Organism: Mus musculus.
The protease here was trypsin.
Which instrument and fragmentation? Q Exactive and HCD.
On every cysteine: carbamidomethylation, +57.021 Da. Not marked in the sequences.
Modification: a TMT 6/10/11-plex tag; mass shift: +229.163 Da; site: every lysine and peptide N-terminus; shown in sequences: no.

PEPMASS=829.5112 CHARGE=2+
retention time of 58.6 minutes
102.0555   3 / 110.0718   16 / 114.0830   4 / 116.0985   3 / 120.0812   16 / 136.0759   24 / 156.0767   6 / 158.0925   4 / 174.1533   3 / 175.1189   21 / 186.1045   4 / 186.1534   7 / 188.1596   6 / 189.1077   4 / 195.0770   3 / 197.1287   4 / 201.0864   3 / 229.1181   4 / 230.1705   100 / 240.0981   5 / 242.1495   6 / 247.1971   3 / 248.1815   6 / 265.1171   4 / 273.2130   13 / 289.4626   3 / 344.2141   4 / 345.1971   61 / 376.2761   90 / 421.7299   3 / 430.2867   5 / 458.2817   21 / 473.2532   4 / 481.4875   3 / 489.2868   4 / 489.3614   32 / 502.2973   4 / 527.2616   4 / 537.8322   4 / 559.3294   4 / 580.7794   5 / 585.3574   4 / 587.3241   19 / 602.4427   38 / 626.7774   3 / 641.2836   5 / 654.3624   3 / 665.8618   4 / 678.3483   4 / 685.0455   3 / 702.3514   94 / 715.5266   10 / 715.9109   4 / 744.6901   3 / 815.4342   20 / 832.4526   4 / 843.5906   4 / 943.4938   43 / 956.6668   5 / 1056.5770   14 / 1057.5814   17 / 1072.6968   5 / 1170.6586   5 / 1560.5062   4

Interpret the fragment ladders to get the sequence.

The precursor has m/z 829.5112 and charge 2+, which gives a neutral mass of 1657.008 Da.

y series read C-terminus first; origin at water plus a proton (19.018):
y1 376.2761: +357.2583 = K(+229.16)
y2 489.3614: +113.0853 = L/I
y3 602.4427: +113.0813 = L/I
y4 715.5266: +113.0839 = L/I
y5 843.5906: +128.0640 = Q
y6 956.6668: +113.0762 = L/I
The last y ion falls 701.35 short of MH+, which corresponds to an unassigned stretch

b series from the N-terminal end, starting value H+ (1.007):
b1 345.1971: +344.1898 = D with the terminal +229.16
b2 458.2817: +113.0846 = L/I
b3 587.3241: +129.0424 = E
b4 702.3514: +115.0273 = D
b5 815.4342: +113.0828 = L/I
b6 943.4938: +128.0596 = Q
b7 1056.5770: +113.0832 = L/I
From: last b ion; to: whole peptide (MH+ - H2O); difference: 583.43 = an unassigned stretch

The peptide that matches is DLEDLQILIK, with a calculated mass of 1657.007 Da. The mass differences alone cannot distinguish L from I.

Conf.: 99%
Peak identities: 102.0555: E immonium, 229.1181: internal DL, 230.1705: cleaved tag, 242.1495: internal LQ, 345.1971: b1, 376.2761: y1, 430.2867: a2, 458.2817: b2, 489.3614: y2, 559.3294: a3, 587.3241: b3, 602.4427: y3, 702.3514: b4, 715.5266: y4, 815.4342: b5, 843.5906: y5, 943.4938: b6, 956.6668: y6, 1056.5770: b7, 1057.5814: b7 M+1